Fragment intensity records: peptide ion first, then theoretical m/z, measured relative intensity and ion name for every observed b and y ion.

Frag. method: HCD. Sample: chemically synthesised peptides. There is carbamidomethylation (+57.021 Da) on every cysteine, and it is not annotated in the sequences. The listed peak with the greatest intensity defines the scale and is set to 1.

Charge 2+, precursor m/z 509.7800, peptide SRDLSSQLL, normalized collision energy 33
774.374 = 1.00 "b7"
559.283 = 0.18 "b5"
887.458 = 0.16 "b8"
132.102 = 0.15 "y1"
245.186 = 0.15 "y2"
646.315 = 0.15 "b6"
472.251 = 0.09 "b4"
280.145 = 0.03 "b5^2"
359.167 = 0.03 "b3"
323.661 = 0.02 "b6^2"
444.233 = 0.02 "b8^2"
244.140 = 0.01 "b2"
387.691 = 0.01 "b7^2"

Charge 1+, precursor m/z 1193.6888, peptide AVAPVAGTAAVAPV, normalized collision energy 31
738.414 = 1.00 "b9"
809.452 = 0.87 "b10"
667.377 = 0.59 "b8"
509.308 = 0.28 "b6"
908.520 = 0.27 "b11"
339.203 = 0.25 "b4"
438.271 = 0.23 "b5"
242.150 = 0.11 "b3"
566.330 = 0.11 "b7"
215.139 = 0.09 "y2"

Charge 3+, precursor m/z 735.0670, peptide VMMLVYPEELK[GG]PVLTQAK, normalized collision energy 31
733.914 = 1.00 "y12^2"
756.461 = 0.76 "y7"
815.446 = 0.66 "y13^2"
231.116 = 0.44 "b2"
362.157 = 0.20 "b3"
1466.821 = 0.16 "y12"
998.599 = 0.14 "y8"
447.256 = 0.13 "y4"
475.241 = 0.13 "b4"
864.980 = 0.10 "y14^2"
921.522 = 0.10 "y15^2"
987.042 = 0.09 "y16^2"
560.340 = 0.08 "y5"
378.734 = 0.07 "y7^2"
1111.683 = 0.06 "y9"
499.803 = 0.05 "y8^2"
346.208 = 0.04 "y3"
574.309 = 0.04 "b5"
1240.726 = 0.04 "y10"
147.113 = 0.03 "y1"
218.150 = 0.03 "y2"
659.409 = 0.03 "y6"
1369.769 = 0.03 "y11"
556.345 = 0.02 "y9^2"
737.372 = 0.02 "b6"
1629.885 = 0.02 "y13"
620.867 = 0.01 "y10^2"

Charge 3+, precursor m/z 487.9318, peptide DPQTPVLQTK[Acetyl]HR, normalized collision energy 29
510.801 = 1.00 "y8^2"
561.325 = 0.47 "y9^2"
711.390 = 0.44 "y5"
583.331 = 0.43 "y4"
824.474 = 0.35 "y6"
412.741 = 0.25 "y6^2"
213.087 = 0.15 "b2"
312.178 = 0.14 "y2"
482.283 = 0.14 "y3"
442.193 = 0.13 "b4"
175.119 = 0.12 "y1"
1020.595 = 0.12 "y8"
341.146 = 0.09 "b3"
462.275 = 0.09 "y7^2"
638.314 = 0.09 "b6"
625.354 = 0.08 "y10^2"
923.542 = 0.08 "y7"
292.169 = 0.07 "y4^2"
356.198 = 0.05 "y5^2"
156.593 = 0.01 "y2^2"
751.398 = 0.01 "b7"

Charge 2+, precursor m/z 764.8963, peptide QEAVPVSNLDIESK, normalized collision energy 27
1101.579 = 1.00 "y10"
329.146 = 0.37 "b3"
428.214 = 0.24 "b4"
551.293 = 0.21 "y10^2"
258.108 = 0.16 "b2"
905.457 = 0.08 "y8"
1271.684 = 0.07 "y12"
1200.647 = 0.05 "y11"
234.145 = 0.04 "y2"
476.271 = 0.03 "y4"
591.298 = 0.03 "y5"
363.187 = 0.02 "y3"
600.827 = 0.02 "y11^2"
704.383 = 0.02 "y6"
818.425 = 0.02 "y7"
1004.526 = 0.02 "y9"

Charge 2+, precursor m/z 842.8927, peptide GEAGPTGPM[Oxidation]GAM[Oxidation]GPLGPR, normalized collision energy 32
685.831 = 1.00 "y14^2"
871.445 = 0.68 "y9"
558.270 = 0.67 "y11^2"
1172.555 = 0.63 "y12"
1115.534 = 0.62 "y11"
714.342 = 0.57 "y15^2"
596.352 = 0.53 "y6"
586.781 = 0.51 "y12^2"
329.193 = 0.46 "y3"
743.387 = 0.30 "y7"
272.172 = 0.23 "y2"
187.071 = 0.22 "b2"
749.861 = 0.20 "y16^2"
539.330 = 0.18 "y5"
1273.603 = 0.18 "y13"
513.230 = 0.16 "b6"
315.130 = 0.15 "b4"
570.252 = 0.15 "b7"
814.424 = 0.15 "y8"
637.305 = 0.13 "y13^2"
1018.481 = 0.12 "y10"
1370.656 = 0.11 "y14"
258.108 = 0.10 "b3"
175.119 = 0.06 "y1"
1427.677 = 0.05 "y15"
412.183 = 0.04 "b5"
442.277 = 0.04 "y4"
509.744 = 0.04 "y10^2"
436.226 = 0.02 "y9^2"
942.399 = 0.02 "b11"
1356.592 = 0.02 "b15"
1498.714 = 0.02 "y16"
1089.434 = 0.01 "b12"

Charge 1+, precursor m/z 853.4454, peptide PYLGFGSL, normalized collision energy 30
261.123 = 1.00 "b2"
374.207 = 0.35 "b3"
431.229 = 0.29 "b4"
593.329 = 0.20 "y6"
578.297 = 0.16 "b5"
219.134 = 0.11 "y2"
276.155 = 0.10 "y3"
423.224 = 0.07 "y4"
722.351 = 0.07 "b7"
480.245 = 0.06 "y5"
635.319 = 0.06 "b6"

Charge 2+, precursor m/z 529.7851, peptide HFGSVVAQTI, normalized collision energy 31
627.325 = 1.00 "b6"
698.362 = 0.63 "b7"
233.150 = 0.57 "y2"
528.257 = 0.48 "b5"
826.421 = 0.45 "b8"
132.102 = 0.39 "y1"
285.135 = 0.26 "b2"
314.166 = 0.18 "b6^2"
927.468 = 0.18 "b9"
349.685 = 0.09 "b7^2"
429.188 = 0.09 "b4"

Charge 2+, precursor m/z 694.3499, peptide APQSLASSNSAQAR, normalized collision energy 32
891.428 = 1.00 "y9"
820.391 = 0.65 "y8"
1091.544 = 0.56 "y11"
658.831 = 0.33 "y13^2"
1004.512 = 0.29 "y10"
733.359 = 0.23 "y7"
1219.603 = 0.21 "y12"
384.188 = 0.16 "b4"
169.097 = 0.12 "b2"
497.272 = 0.12 "b5"
646.327 = 0.10 "y6"
297.156 = 0.08 "b3"
532.284 = 0.08 "y5"
568.309 = 0.08 "b6"
175.119 = 0.05 "y1"
246.156 = 0.05 "y2"
374.215 = 0.05 "y3"
445.252 = 0.04 "y4"
610.305 = 0.02 "y12^2"
655.341 = 0.01 "b7"

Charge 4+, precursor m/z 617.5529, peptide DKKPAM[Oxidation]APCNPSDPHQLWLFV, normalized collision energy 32
714.816 = 1.00 "b13^2"
265.155 = 0.88 "y2"
118.086 = 0.75 "y1"
635.298 = 0.57 "b17^3"
597.603 = 0.54 "b16^3"
565.260 = 0.29 "b10^2"
697.324 = 0.29 "b18^3"
952.443 = 0.22 "b17^2"
1045.483 = 0.17 "b18^2"
735.019 = 0.12 "b19^3"
244.129 = 0.11 "b2"
508.239 = 0.11 "b9^2"
758.387 = 0.10 "b7"
1102.025 = 0.10 "b19^2"
372.224 = 0.09 "b3"
831.872 = 0.07 "b15^2"
428.223 = 0.06 "b8^2"
687.349 = 0.05 "b6"
657.302 = 0.04 "b12^2"
554.917 = 0.03 "b15^3"
613.786 = 0.03 "b11^2"
157.097 = 0.02 "b4^3"
378.239 = 0.02 "y3"
379.697 = 0.02 "b7^2"